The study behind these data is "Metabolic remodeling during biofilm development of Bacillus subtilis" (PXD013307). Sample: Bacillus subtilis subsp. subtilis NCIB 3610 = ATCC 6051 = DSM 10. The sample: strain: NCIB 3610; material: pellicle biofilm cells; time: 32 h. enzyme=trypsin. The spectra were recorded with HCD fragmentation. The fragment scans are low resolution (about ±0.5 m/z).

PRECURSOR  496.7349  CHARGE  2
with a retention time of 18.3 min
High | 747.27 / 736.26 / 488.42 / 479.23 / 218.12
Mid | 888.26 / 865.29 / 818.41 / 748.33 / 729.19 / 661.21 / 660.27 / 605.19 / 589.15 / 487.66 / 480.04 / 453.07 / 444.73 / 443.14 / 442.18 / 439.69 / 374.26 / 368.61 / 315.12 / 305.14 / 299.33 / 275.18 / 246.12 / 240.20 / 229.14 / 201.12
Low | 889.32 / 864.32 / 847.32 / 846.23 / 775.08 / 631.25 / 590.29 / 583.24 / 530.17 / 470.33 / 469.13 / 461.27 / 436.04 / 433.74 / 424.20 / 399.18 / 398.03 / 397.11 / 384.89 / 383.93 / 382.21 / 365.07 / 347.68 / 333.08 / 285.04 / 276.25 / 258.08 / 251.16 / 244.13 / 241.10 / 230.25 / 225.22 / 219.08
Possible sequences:
1. NMSAFHSAK (confidence 0.99)
PTMs: none
Elemental formula: C42H65N13O13S
Calculated monoisotopic mass: 991.4546 Da
Precursor mass error: +0.7 ppm
Explained intensity: 42%
Bond coverage: 8 of 8
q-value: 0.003
Protein's organism: Bacillus subtilis
Measured neutral mass: 991.455 Da
Order taken from the database: none
Identified fragments:
218.12  y2+
305.14  y3+
442.18  y4+
589.15  y5+
660.27  y6+
747.27  y7+
374.26  y7++
439.69  y8++
246.12  b2+
333.08  b3+
846.23  b8+
424.20  y4-H2O+
315.12  b3-H2O+
487.66  precursor-H2O++
590.29  y5+ M+1
661.21  y6+ M+1
748.33  y7+ M+1